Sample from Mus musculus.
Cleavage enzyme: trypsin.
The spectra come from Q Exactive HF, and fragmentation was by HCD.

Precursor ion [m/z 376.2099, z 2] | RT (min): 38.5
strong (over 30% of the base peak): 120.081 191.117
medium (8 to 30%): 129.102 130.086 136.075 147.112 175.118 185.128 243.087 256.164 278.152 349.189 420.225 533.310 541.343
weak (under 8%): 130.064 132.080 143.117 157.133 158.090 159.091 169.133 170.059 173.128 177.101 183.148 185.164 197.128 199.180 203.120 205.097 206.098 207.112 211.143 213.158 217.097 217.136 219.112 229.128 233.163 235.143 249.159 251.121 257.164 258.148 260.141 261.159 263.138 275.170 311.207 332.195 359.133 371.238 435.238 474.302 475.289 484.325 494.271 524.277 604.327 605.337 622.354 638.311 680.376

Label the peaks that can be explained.
120.08 (immonium F) | 129.10 (y1-H2O) | 130.09 (y1-NH3) | 147.11 (y1) | 157.13 (int. IA-CO) | 185.13 (int. IA) | 191.12 (a2) | 219.11 (b2) | 233.16 (int. FI-CO) | 256.16 (int. IAA) | 260.14 (y2-H2O) | 261.16 (int. FI) | 278.15 (y2) | 332.20 (b3) | 349.19 (y3) | 420.23 (y4) | 533.31 (y5) | 680.38 (y6)

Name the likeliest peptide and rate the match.
AFIAAMK 0.99

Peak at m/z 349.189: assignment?
m/z 349.189 is assigned as y3, that is, the last 3 residues (AMK), charge 1+.